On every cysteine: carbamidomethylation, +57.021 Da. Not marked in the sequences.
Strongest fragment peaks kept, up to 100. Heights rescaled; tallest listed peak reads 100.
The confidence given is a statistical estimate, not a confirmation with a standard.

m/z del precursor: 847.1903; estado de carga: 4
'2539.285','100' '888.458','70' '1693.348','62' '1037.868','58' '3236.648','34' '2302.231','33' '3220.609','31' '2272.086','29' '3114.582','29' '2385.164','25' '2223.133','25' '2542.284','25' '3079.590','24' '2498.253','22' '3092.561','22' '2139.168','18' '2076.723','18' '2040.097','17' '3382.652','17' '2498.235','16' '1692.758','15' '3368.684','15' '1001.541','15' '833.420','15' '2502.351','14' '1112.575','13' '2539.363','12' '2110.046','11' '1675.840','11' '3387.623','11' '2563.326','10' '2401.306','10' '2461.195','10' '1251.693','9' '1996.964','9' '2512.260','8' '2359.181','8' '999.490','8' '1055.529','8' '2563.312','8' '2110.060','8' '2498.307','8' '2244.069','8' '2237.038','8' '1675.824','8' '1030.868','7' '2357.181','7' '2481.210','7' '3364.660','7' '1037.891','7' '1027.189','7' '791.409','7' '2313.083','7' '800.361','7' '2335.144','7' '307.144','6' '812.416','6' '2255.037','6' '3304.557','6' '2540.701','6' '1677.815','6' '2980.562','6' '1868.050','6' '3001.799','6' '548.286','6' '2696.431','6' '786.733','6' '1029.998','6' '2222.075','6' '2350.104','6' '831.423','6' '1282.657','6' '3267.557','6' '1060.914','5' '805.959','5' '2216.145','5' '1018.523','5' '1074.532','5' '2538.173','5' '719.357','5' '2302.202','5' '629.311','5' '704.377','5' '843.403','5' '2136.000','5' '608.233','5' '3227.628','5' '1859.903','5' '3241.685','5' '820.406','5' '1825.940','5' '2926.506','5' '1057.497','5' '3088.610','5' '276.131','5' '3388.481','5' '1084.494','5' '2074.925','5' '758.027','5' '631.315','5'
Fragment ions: 888.458 (y8), 1693.348 (prec++), 2302.231 (y20), 3220.609 (y30-H2O), 2272.086 (b21), 2385.164 (b22), 3079.590 (b29), 2498.253 (b23), 3092.561 (y29-H2O), 2139.168 (y19), 2040.097 (y18), 1001.541 (y9), 833.420 (b23+++), 2502.351 (y22), 2401.306 (y21), 1251.693 (y11), 2357.181 (a22), 2481.210 (b23-NH3), 1027.189 (b29+++), 791.409 (y7), 307.144 (y2), 2255.037 (b21-NH3), 1868.050 (y16), 548.286 (y4), 2696.431 (y24), 805.959 (y14++), 1018.523 (y28+++), 704.377 (y6), 276.131 (b2), 758.027 (b21+++)
Candidates:
1) FQGGDNAGHTVYVGDEKFVLHLLPSGVLQCK: confident, 99%
Monoisotopic mass: 3384.6925 Da; Mass error: +11.7 ppm; Backbone bonds with an ion: 18 of 30; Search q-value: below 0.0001; Protein match: Adenylosuccinate synthetase (purA, A0A3M7L9B8)

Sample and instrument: Biological source: Chryseobacterium nematophagum. Sample conditions: material: culture supernatant (secreted proteins); time: overnight culture; extract: TCA precipitation. The enzyme used for digestion was trypsin. Spectra from timsTOF HT.